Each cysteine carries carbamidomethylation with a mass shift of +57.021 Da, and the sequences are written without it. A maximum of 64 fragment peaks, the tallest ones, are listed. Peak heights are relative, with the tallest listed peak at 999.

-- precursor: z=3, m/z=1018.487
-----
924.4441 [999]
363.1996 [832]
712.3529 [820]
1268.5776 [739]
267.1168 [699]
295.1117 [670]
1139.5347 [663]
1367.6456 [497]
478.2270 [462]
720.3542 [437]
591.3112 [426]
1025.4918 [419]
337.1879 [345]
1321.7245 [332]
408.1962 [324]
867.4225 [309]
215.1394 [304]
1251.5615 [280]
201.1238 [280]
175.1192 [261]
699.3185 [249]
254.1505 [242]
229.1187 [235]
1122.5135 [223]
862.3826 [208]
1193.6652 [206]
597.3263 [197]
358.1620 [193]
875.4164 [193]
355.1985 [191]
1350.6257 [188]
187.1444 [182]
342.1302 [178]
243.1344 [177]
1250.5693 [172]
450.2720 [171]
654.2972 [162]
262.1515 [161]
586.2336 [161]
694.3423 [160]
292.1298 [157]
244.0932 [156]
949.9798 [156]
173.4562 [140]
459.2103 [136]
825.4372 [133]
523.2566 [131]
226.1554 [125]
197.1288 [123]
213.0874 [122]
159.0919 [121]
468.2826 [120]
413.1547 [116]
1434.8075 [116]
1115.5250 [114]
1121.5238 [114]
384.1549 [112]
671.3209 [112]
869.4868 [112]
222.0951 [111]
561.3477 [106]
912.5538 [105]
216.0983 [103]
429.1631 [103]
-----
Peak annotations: y8 924.4441 | y3 363.1996 | y11 1268.5776 | a2 267.1168 | b2 295.1117 | y10 1139.5347 | y12 1367.6456 | y4 478.2270 | y6 720.3542 | y5 591.3112 | y9 1025.4918 | b3 408.1962 | y7 867.4225 | int(TI) 215.1394 | y11-NH3 1251.5615 | int(VT) 201.1238 | y1 175.1192 | b6 699.3185 | int(PGV) 254.1505 | int(DI) 229.1187 | y10-NH3 1122.5135 | b7 862.3826 | int(PGVTIE) 597.3263 | int(IED) 358.1620 | int(PGVT) 355.1985 | y12-NH3 1350.6257 | int(TI-CO) 187.1444 | y11-H2O 1250.5693 | y2 262.1515 | int(AGY) 292.1298 | int(EN) 244.0932 | int(TIED) 459.2103 | int(TI-H2O) 197.1288 | int(PGVTI) 468.2826 | b10 1115.5250 | y10-H2O 1121.5238 | int(GYY) 384.1549 | a6 671.3209 | int(NT) 216.0983
Possible identities:
1. MYLAGYYPGVTIEDIVENTGFEIDTSR | 99%
PTMs: none | Matched intensity: 73% | Organism: Fusobacterium nucleatum | Stretches of unproven order: M1-Y2, A4-Y6, P8-V10, T11-I15
Looks chimeric with: LESPDEIFVPLLQHIGAPLNPLVNVGDR (3+), giving b2 243.1344 | y8 869.4868 | y11 1193.6652 | y13 1321.7245 | y14 1434.8075

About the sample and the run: Source species: Fusobacterium nucleatum subsp. nucleatum ATCC 23726. Sample details: strain: ATCC 23726; material: cells; genome: NZ_CP028109.1. Digestion of the proteins employed trypsin. MS instrument: Orbitrap Fusion | fragmentation: HCD.